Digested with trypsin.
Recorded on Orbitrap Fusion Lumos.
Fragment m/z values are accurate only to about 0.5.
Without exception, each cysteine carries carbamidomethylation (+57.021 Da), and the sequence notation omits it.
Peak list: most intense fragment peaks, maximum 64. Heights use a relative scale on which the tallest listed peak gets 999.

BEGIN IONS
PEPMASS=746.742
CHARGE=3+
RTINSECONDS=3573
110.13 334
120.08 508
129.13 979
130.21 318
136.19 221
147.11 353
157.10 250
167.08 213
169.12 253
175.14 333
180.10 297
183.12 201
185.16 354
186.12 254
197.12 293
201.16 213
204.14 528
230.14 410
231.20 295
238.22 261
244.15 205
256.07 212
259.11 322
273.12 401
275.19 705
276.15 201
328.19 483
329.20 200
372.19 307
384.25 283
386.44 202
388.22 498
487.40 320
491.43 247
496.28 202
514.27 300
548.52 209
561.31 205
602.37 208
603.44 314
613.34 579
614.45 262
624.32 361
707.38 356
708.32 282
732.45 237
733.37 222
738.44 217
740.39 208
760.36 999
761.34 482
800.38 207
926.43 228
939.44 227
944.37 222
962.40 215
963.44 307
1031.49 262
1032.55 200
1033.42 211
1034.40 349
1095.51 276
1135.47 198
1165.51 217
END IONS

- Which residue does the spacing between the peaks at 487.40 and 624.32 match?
  Gap: 136.92 | Match: histidine (H) | Residue mass: 137.06

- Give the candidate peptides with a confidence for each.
  KLNSAVFPSAQGGPLM[Oxidation]HVIAGK (99%)

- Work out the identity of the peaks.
  110.13 [imm(H)]; 120.08 [imm(F)]; 129.13 [y1-H2O]; 147.11 [y1]; 204.14 [y2]; 244.15 [y5(2+)]; 275.19 [y3]; 328.19 [a3]; 386.44 [y7(2+)]; 388.22 [y4]; 487.40 [y5]; 491.43 [y9(2+)]; 496.28 [b5-H2O]; 514.27 [b5]; 548.52 [y11(2+)]; 613.34 [b6]; 614.45 [b6+i]; 624.32 [y6]; 732.45 [a7]; 740.39 [y15(2+)]; 760.36 [b7]; 761.34 [b7+i]; 926.43 [b18(2+) or b9-H2O]; 944.37 [b9]; 963.44 [y9-H2O]; 1095.51 [y11]

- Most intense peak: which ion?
  The signal at m/z 760.36 is annotated b7: the first 7 residues (KLNSAVF), charge 1+.

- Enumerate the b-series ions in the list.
  b5, b6, b7 and b9.